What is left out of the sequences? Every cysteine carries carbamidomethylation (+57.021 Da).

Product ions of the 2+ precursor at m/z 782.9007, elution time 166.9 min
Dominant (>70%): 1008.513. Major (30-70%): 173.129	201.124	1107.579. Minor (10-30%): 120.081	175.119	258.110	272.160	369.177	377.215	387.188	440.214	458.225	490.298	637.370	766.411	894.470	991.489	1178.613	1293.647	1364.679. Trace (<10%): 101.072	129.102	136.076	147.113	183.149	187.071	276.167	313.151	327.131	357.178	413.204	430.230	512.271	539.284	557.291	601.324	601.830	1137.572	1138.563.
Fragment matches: 175.119 [y1 +R]; 276.167 [y2 +T]; 377.215 [y3 +T]; 490.298 [y4 +L]; 637.370 [y5 +F]; 766.411 [y6 +E]; 894.470 [y7 +Q]; 1008.513 [y8 +N]; 1107.579 [y9 +V]; 1178.613 [y10 +A]; 1293.647 [y11 +D]; 1364.679 [y12 +A]; 201.124 [b2 +SL]; 272.160 [b3 +A]; 387.188 [b4 +D]; 458.225 [b5 +A]; 557.291 [b6 +V]; 991.489 [y8-NH3]; 369.177 [b4-H2O]; 440.214 [b5-H2O]; 539.284 [b6-H2O]; 173.129 [a2]; 430.230 [a5]; 187.071 [internal AD]; 258.110 [internal QE]; 357.178 [internal ADAV]; 101.072 [immonium Q]; 120.081 [immonium F]
Candidate peptides: {"SLADAVNQEFLTTR": "confident"}
Formula: C67H109N19O24
Calculated monoisotopic mass: 1563.7893 Da
Precursor mass error: -1.6 ppm
Bonds covered: 12 of 13
Organism: Homo sapiens
Neutral mass: 1563.787 Da

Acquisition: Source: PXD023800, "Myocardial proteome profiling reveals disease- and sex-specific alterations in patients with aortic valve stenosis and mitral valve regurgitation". The material is from Homo sapiens. Digestion of the proteins employed trypsin. Fragmentation used: HCD.